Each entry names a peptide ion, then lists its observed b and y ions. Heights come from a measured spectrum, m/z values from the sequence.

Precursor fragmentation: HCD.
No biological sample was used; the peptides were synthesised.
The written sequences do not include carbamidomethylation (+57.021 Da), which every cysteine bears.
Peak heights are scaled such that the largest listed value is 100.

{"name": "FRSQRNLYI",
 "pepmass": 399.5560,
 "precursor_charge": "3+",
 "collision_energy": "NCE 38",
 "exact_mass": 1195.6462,
 "peak_list": [[395.2094, 100, "b6 2+"], [338.1879, 52, "b5 2+"], [132.1019, 40, "y1"], [451.7514, 10, "b7 2+"], [304.1768, 4, "b2"], [902.4955, 4, "b7"], [391.2088, 3, "b3"], [295.1652, 3, "y2"], [789.4114, 2, "b6"], [522.2922, 2, "y4"]]}

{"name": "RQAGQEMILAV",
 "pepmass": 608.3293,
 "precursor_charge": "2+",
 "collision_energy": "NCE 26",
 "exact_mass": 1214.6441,
 "peak_list": [[914.4512, 100, "b8"], [457.7293, 56, "b8 2+"], [801.3672, 49, "b7"], [1027.5353, 48, "b9"], [514.2713, 32, "b9 2+"], [401.1872, 28, "b7 2+"], [189.1234, 26, "y2"], [670.3267, 17, "b6"], [1098.5724, 9, "b10"], [302.2074, 9, "y3"], [549.7899, 8, "b10 2+"], [118.0863, 7, "y1"], [335.6670, 6, "b6 2+"], [541.2841, 5, "b5"], [415.2915, 2, "y4"]]}

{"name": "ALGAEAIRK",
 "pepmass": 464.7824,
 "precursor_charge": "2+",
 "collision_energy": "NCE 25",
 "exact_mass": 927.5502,
 "peak_list": [[372.7218, 100, "y7 2+"], [744.4363, 71, "y7"], [185.1284, 52, "b2"], [429.2638, 43, "y8 2+"], [242.1499, 22, "b3"], [616.3777, 17, "y5"], [487.3351, 16, "y4"], [313.1870, 9, "b4"], [344.2110, 7, "y6 2+"], [687.4148, 7, "y6"], [416.2980, 6, "y3"], [303.2139, 5, "y2"], [147.1128, 4, "y1"], [442.2296, 3, "b5"], [782.4519, 2, "b8"], [391.7296, 2, "b8 2+"], [308.6925, 2, "y5 2+"], [513.2667, 2, "b6"], [857.5203, 1, "y8"], [626.3508, 1, "b7"]]}

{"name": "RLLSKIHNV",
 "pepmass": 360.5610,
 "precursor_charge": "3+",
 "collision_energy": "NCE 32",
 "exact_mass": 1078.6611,
 "peak_list": [[424.7769, 100, "b7 2+"], [270.1924, 73, "b2"], [383.2765, 40, "b3"], [598.4035, 36, "b5"], [369.1881, 24, "y3"], [470.3085, 24, "b4"], [711.4875, 14, "b6"], [118.0863, 12, "y1"], [232.1292, 11, "y2"], [481.7983, 6, "b8 2+"], [697.3992, 5, "y6"], [356.2474, 4, "b6 2+"], [610.3671, 3, "y5"]]}

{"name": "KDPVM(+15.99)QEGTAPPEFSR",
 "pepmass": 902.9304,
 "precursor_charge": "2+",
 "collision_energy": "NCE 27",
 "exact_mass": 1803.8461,
 "peak_list": [[781.3694, 100, "y14 2+"], [732.3675, 94, "y6"], [961.4738, 47, "y9"], [1090.5164, 38, "y10"], [1073.4932, 30, "b10"], [1365.6104, 21, "y12"], [1218.5750, 19, "y11"], [440.2504, 18, "b4"], [244.1292, 17, "b2"], [803.4046, 16, "y7"], [844.3869, 16, "b7"], [1561.7316, 15, "y14"], [1170.5459, 13, "b11"]]}

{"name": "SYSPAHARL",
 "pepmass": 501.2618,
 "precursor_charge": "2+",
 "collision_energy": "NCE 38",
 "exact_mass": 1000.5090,
 "peak_list": [[664.3889, 100, "y6"], [751.4210, 75, "y7"], [567.3362, 48, "y5"], [496.2990, 46, "y4"], [251.1026, 45, "b2"], [332.6981, 36, "y6 2+"], [248.6532, 24, "y4 2+"], [359.2401, 22, "y3"], [376.2141, 15, "y7 2+"], [284.1717, 12, "y5 2+"], [288.2030, 5, "y2"], [338.1347, 5, "b3"], [914.4843, 2, "y8"]]}